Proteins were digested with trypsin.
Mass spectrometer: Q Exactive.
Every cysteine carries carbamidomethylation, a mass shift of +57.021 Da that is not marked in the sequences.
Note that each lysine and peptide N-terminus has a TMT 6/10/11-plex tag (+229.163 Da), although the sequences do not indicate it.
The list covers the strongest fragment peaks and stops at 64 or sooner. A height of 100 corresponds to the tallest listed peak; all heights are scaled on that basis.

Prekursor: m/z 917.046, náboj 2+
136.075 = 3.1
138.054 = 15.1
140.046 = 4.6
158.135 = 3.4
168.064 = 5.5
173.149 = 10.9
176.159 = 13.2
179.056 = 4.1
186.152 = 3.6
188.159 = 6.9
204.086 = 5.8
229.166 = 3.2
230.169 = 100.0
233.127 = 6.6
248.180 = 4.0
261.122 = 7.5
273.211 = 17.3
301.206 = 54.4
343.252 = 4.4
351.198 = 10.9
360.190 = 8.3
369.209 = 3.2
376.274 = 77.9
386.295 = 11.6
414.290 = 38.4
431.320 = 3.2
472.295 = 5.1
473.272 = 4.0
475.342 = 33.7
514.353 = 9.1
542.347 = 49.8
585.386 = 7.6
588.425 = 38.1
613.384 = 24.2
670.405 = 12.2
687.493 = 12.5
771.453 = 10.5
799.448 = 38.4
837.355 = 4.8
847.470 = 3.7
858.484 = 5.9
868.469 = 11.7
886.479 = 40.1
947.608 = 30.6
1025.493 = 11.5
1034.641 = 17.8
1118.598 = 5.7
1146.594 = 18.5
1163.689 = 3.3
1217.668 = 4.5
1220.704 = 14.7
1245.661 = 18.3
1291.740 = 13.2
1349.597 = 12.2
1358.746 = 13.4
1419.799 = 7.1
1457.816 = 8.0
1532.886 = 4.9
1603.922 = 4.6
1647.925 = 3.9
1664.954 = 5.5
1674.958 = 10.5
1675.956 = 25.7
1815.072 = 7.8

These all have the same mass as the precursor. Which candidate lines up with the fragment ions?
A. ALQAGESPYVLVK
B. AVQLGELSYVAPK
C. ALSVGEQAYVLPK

A. Looking at matched b and y ions, we get 22 for A, 4 for B and 6 for C.

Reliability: 99%
Annotated peaks: Y immonium = 136.075, cleaved tag = 230.169, internal PY-CO = 233.127, internal PY = 261.122, a1 = 273.211, b1 = 301.206, internal PYV = 360.190, y1 = 376.274, a2 = 386.295, b2 = 414.290, internal PYVL = 473.272, y2 = 475.342, a3 = 514.353, b3 = 542.347, a4 = 585.386, y3 = 588.425, b4 = 613.384, b5 = 670.405, y4 = 687.493, a6 = 771.453, b6 = 799.448, a7 = 858.484, b7-H2O = 868.469, b7 = 886.479, y6 = 947.608, y7 = 1034.641, a9 = 1118.598, b9 = 1146.594, y8 = 1163.689, a10 = 1217.668, y9 = 1220.704, b10 = 1245.661, y10 = 1291.740, b11 = 1358.746, y11 = 1419.799, b12 = 1457.816, y12 = 1532.886